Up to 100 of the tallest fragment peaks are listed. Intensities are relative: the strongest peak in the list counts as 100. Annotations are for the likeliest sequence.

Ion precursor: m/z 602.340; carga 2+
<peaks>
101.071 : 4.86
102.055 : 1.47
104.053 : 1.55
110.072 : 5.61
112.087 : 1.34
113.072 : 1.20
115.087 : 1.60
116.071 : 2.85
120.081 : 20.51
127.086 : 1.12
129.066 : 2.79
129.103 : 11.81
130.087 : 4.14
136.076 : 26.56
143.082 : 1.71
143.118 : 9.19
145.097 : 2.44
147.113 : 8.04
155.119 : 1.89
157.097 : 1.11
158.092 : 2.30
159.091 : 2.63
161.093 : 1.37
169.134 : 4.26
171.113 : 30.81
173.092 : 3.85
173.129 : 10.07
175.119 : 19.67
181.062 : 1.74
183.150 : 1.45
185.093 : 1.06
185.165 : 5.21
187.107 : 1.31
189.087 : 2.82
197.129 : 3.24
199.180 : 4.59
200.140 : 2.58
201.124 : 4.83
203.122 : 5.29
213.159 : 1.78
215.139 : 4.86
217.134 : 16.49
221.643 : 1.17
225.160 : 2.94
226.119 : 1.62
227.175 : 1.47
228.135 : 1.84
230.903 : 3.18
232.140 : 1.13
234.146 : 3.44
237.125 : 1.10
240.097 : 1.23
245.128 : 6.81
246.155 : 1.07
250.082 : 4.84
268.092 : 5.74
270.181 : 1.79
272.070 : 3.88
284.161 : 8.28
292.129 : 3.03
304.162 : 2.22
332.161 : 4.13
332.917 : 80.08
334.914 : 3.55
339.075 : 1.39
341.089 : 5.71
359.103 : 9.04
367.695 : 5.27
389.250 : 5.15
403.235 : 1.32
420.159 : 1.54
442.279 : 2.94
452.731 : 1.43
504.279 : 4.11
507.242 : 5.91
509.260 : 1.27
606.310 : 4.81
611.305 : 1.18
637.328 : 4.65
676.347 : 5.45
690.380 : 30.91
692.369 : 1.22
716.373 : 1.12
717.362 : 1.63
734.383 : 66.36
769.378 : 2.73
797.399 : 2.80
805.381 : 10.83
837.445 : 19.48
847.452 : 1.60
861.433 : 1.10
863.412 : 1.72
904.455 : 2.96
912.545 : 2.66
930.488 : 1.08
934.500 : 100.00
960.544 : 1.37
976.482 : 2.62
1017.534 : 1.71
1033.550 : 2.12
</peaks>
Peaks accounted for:
ion	m/z
y8	934.50
y6	690.38
b2	171.11
Imm-F	120.08
y1	175.12
y7	837.45
a2	143.12
y3	389.25
int(PFS)	332.16
y4	504.28
y1-17	158.09
b3	270.18
Imm-R-17	112.09
Likeliest peptide: VAVPFSVDLTR - 99%
Chemical formula: C55H90N14O16
Theoretical neutral mass: 1202.6659 Da
Matched intensity: 35%
Protein: Uncharacterized protein (Tb06.5F5.940, Q583L9)
Location: 1228-1238
Taxon: Trypanosoma brucei
Order not fixed by the main ion series: V1-A2, S6-V7, L9-T10

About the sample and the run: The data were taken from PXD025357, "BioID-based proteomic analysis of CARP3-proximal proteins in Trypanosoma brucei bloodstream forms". Origin (species): Trypanosoma brucei. Conditions of this sample: material: cells; time: bloodstream form. The enzyme used for digestion was trypsin. Measurements were performed with Q Exactive as the instrument. Where isotope peaks gave a fragment's charge, it was converted to its singly charged m/z.